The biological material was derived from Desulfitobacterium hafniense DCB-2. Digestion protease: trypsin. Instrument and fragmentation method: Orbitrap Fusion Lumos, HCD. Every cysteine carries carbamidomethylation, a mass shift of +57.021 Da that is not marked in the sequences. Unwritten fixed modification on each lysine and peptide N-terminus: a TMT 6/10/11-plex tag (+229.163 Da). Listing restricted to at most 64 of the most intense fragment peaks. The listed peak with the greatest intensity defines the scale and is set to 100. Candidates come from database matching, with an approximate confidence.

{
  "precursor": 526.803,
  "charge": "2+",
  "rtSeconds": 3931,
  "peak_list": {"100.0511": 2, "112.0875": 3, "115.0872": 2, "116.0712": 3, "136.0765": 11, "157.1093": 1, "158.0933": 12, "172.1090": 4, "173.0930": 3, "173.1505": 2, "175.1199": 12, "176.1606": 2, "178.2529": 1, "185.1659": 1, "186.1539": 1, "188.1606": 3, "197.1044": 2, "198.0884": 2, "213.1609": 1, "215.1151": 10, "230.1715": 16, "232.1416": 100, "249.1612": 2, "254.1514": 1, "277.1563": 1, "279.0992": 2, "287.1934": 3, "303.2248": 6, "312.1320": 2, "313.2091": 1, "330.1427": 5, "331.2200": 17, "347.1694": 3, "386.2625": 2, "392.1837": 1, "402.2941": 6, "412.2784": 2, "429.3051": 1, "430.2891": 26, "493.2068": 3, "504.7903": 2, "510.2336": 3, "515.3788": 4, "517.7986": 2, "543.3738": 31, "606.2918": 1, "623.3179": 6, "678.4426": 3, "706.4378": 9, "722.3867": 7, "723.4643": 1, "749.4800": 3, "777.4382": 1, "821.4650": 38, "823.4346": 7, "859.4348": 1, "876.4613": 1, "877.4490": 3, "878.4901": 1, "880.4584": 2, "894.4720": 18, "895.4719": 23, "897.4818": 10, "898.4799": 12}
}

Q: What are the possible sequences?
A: TVLYDGR
Reliability: high
Competing matches: none close

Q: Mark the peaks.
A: 232.1416 y2, 821.4650 b5, 543.3738 b3, 430.2891 b2, 331.2200 b1, 230.1715 cleaved tag, 158.0933 y1-NH3, 175.1199 y1, 136.0765 imm Y, 215.1151 y2-NH3, 706.4378 b4, 722.3867 y6, 402.2941 a2, 303.2248 a1, 623.3179 y5, 330.1427 y3-NH3, 515.3788 a3, 510.2336 y4, 493.2068 y4-NH3, 678.4426 a4, 112.0875 imm R-NH3, 347.1694 y3, 412.2784 b2-H2O, 279.0992 int(YD), 517.7986 precursor-H2O²⁺, 249.1612 int(LY-CO), 213.1609 int(VL), 392.1837 int(LYD), 185.1659 int(VL-CO), 606.2918 y5-NH3, 878.4901 b6, 157.1093 y1-H2O, 277.1563 int(LY)

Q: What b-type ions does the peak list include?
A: b1, b2, b3, b4, b5 and b6.

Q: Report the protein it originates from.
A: DNA-directed RNA polymerase subunit beta (rpoB, B8G1V8), residues 917 to 923.